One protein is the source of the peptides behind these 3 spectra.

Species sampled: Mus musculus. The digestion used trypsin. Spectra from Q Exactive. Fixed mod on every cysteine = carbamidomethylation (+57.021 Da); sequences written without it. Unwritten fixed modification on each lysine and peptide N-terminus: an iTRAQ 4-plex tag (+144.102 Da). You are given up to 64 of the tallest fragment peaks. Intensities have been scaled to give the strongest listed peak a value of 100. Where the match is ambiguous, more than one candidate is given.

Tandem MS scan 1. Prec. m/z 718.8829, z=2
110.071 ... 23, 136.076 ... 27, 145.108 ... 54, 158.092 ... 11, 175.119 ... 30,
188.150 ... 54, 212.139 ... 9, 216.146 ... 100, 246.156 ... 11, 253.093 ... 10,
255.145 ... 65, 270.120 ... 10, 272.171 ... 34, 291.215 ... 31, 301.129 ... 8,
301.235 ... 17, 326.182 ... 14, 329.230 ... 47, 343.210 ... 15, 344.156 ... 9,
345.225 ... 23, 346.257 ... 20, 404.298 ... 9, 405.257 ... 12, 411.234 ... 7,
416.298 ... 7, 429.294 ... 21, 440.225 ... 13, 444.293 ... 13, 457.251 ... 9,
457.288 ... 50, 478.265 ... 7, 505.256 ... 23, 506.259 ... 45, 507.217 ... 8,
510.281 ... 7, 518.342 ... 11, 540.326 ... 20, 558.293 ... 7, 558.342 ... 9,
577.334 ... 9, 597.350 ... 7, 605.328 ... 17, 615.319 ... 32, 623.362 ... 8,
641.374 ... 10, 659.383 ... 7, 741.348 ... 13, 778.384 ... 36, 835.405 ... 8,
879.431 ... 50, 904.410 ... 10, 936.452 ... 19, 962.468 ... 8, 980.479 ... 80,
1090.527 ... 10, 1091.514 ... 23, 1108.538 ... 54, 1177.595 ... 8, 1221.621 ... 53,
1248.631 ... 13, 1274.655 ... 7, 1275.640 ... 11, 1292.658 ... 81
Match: ALQTTYGTNAPR
Assignment confidence: confident, 99%
Labelled peaks:
y1: 175.119
y2: 272.171
y3: 343.210
y4: 457.251
y5: 558.293
y6: 615.319
y7: 778.384
y8: 879.431
y9: 980.479
y10: 1108.538
y11: 1221.621
b1: 216.146
b2: 329.230
b3: 457.288
b4: 558.342
b5: 659.383
y1-NH3: 158.092
y2-NH3: 255.145
y3-NH3: 326.182
y9-H2O: 962.468
y10-H2O: 1090.527
y10-NH3: 1091.514
b4-H2O: 540.326
b5-H2O: 641.374
a1: 188.150
a2: 301.235
a3: 429.294
internal GTNA: 344.156
imm. Y: 136.076
whole tag: 145.108

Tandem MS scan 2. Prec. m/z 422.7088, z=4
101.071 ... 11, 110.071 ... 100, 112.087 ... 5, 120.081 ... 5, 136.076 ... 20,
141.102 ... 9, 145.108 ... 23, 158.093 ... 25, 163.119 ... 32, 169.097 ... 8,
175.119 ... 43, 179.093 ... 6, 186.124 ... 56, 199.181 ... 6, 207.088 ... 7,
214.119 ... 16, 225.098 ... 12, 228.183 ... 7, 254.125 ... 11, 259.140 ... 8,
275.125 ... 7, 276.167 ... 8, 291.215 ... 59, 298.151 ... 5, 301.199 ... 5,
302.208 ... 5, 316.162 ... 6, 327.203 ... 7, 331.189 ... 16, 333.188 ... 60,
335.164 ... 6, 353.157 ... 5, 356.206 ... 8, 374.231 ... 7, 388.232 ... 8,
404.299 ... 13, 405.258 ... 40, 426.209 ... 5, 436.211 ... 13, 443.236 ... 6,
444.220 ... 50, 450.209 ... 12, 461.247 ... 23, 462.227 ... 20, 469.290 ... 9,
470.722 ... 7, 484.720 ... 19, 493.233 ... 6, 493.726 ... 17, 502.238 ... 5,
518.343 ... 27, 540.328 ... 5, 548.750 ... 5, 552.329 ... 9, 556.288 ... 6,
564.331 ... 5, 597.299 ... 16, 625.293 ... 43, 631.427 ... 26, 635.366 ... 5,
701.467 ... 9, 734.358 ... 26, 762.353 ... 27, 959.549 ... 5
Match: WMYHHSQLQGTR
Assignment confidence: probable, 90%
Labelled peaks:
y1: 175.119
y2: 276.167
y3: 333.188
y4: 461.247
b1: 331.189
b2: 462.227
b3: 625.293
b4: 762.353
b5²⁺: 450.209
b6²⁺: 493.726
y1-NH3: 158.093
y2-NH3: 259.140
y3-NH3: 316.162
y4-H2O: 443.236
b2-H2O: 444.220
b6-H2O²⁺: 484.720
b7-H2O²⁺: 548.750
a3: 597.299
a4: 734.358
internal HS-H2O: 207.088
internal HS: 225.098
internal HH: 275.125
internal HSQ: 353.157
imm. Q: 101.071
imm. H: 110.071
imm. R-NH3: 112.087
imm. Y: 136.076
whole tag: 145.108

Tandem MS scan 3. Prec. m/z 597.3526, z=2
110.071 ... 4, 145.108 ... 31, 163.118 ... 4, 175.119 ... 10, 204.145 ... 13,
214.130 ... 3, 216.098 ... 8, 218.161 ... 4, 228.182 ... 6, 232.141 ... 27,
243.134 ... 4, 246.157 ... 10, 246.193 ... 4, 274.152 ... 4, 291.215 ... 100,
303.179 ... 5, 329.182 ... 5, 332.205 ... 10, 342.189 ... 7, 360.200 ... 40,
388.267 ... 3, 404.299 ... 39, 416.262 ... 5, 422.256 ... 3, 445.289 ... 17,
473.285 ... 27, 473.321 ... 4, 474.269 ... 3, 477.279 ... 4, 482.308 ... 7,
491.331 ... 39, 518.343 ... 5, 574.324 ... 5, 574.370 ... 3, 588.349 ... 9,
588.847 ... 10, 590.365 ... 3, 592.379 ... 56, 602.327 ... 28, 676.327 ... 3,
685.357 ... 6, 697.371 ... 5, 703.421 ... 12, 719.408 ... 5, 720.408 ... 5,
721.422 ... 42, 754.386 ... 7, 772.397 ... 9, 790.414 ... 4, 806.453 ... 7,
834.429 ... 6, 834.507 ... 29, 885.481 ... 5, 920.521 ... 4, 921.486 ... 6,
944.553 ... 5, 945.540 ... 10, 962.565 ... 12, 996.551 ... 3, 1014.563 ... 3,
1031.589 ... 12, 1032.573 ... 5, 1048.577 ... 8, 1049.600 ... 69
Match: SQLETSLK
Assignment confidence: confident, 99%
Labelled peaks:
y1: 291.215
y2: 404.299
y3: 491.331
y4: 592.379
y5: 721.422
y6: 834.507
y7: 962.565
b1: 232.141
b2: 360.200
b3: 473.285
b4: 602.327
b6: 790.414
y3-H2O: 473.321
y4-H2O: 574.370
y7-H2O: 944.553
y7-NH3: 945.540
b2-H2O: 342.189
b6-H2O: 772.397
b7-H2O: 885.481
a1: 204.145
a2: 332.205
a3: 445.289
parent-H2O²⁺: 588.349
internal LE: 243.134
whole tag: 145.108
parent-H2O²⁺ iso1: 588.847

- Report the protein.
  Aflatoxin B1 aldehyde reductase member 2 (Akr7a2, Q8CG76).

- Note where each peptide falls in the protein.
  SQLETSLK (129-136), ALQTTYGTNAPR (287-298), WMYHHSQLQGTR (306-317).

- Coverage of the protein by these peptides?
  32 of 367 residues covered (9%).